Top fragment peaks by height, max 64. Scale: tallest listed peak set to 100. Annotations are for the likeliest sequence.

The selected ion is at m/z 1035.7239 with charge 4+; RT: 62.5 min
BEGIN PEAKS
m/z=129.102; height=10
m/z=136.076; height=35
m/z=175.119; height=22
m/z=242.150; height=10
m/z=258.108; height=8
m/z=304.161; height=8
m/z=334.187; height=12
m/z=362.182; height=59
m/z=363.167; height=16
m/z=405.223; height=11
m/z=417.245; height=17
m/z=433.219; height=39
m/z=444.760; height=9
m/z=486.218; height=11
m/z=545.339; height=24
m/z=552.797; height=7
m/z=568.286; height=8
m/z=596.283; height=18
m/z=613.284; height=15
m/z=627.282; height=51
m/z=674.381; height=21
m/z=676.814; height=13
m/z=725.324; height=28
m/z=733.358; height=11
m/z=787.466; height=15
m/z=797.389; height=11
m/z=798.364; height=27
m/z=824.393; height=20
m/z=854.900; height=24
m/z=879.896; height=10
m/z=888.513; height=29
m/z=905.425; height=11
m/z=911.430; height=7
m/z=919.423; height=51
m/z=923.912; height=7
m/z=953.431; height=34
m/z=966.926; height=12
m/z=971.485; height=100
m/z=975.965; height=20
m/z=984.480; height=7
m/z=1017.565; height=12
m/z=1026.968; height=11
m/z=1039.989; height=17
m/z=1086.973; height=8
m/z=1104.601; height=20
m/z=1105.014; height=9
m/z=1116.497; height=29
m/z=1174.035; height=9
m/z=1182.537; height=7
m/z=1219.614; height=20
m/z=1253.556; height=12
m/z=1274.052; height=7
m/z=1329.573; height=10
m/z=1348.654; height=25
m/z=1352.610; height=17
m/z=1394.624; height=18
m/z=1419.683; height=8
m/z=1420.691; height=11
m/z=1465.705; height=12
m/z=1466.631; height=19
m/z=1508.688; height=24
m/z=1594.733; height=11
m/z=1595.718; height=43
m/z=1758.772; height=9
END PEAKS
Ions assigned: 175.119 y1 +R, 304.161 y2 +E, 417.245 y3 +L, 545.339 y4 +K, 674.381 y5 +E, 787.466 y6 +L, 888.513 y7 +T, 444.760 y7(2+), 1017.565 y8 +E, 552.797 y9(2+) +S, 1219.614 y10 +D, 1348.654 y11 +E, 1508.688 y12 +C(cam), 1595.718 y13 +S, 798.364 y13(2+), 1758.772 y14 +Y, 879.896 y14(2+), 966.926 y16(2+) +SS, 1274.052 y21(2+), 1394.624 y23(2+) +LQ, 362.182 b3 +(pyro)-QLH, 433.219 b4 +A, 596.283 b5 +Y, 725.324 b6 +E, 363.167 b6(2+), 824.393 b7 +V, 953.431 b8 +E, 1116.497 b9 +Y, 1253.556 b10 +H, 627.282 b10(2+), 676.814 b11(2+) +V, 1465.705 b12 +L, 733.358 b12(2+), 797.389 b13(2+) +Q, 854.900 b14(2+) +D, 919.423 b15(2+) +E, 613.284 b15(3+), 975.965 b16(2+) +L, 1039.989 b17(2+) +Q, 1086.973 y18-NH3(2+), 1329.573 y22-NH3(2+), 1182.537 b20-H2O(2+), 334.187 a3, 405.223 a4, 568.286 a5, 242.150 int(LQ), 258.108 int(QE), 486.218 int(LQDE), 136.076 immonium Y
Suggested sequence: (pyro)-QLHAYEVEYHVLQDELQESSYSC(cam)EDSETLEKLER - 0.99
PTMs: cyclisation to pyroglutamate on the N-terminus and carbamidomethylation on C23
Molecular formula: C178H267N45O67S
Share of listed intensity explained: 79%
Bond coverage: 30 of 33
Protein match: TBC1 domain family member 4 (TBC1D4, O60343)
Species: Homo sapiens
Measured neutral mass: 4138.866 Da
Residues whose order the peaks leave open: Q1-H3

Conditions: Source species: Homo sapiens. Experimental condition: clinical group: histologically normal; time: fetal; material: testis; extract: basic reversed-phase peptide fractionation; method: basic reversed-phase fractionation, LTQ Orbitrap Elite; fraction: 26. The digesting enzyme was trypsin. MS2 fragmentation method: HCD.